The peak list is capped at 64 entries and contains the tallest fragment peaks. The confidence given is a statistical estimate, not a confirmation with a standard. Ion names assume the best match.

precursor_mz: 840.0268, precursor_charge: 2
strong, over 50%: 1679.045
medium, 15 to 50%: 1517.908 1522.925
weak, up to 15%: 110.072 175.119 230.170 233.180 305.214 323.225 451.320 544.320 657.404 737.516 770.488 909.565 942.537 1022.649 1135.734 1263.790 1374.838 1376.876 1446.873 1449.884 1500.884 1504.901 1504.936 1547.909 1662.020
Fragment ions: 1679.05 (prec); 770.49 (y6); 909.57 (b3); 175.12 (y1); 1263.79 (b6); 942.54 (y8); 1135.73 (b5); 1376.88 (b7); 737.52 (b1); 305.21 (tag ion); 1022.65 (b4); 1504.94 (b8); 544.32 (y4); 657.40 (y5)
Interpretation: [TMTpro]-K[TMTpro]GDIIQLQR
Estimated probability: 99%
Close rivals: none
Mods: a TMTpro tag on the N-terminus and a TMTpro tag on K1; Chemical formula: C62[13C]14H133N17[15N]4O20; Calculated mass: 1678.0387 Da; Precursor error: +0.2 ppm; Bond coverage: 7 of 8; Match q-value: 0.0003; Organism: Python bivittatus

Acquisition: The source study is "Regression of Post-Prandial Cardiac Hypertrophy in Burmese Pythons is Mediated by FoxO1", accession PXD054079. The sample was obtained from Python bivittatus. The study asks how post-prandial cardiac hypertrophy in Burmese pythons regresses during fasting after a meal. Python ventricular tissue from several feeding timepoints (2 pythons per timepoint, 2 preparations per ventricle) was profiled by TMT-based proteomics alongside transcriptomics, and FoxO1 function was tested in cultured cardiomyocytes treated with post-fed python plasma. Recorded for this sample: material: heart ventricle tissue; mixed: pooled feeding timepoints (TMT multiplex). Peptides were generated by digestion with trypsin. Note that the instrument was Q Exactive HF-X. These are deconvoluted peaks, so an ion of higher charge, the precursor included, can appear at its 1+ m/z.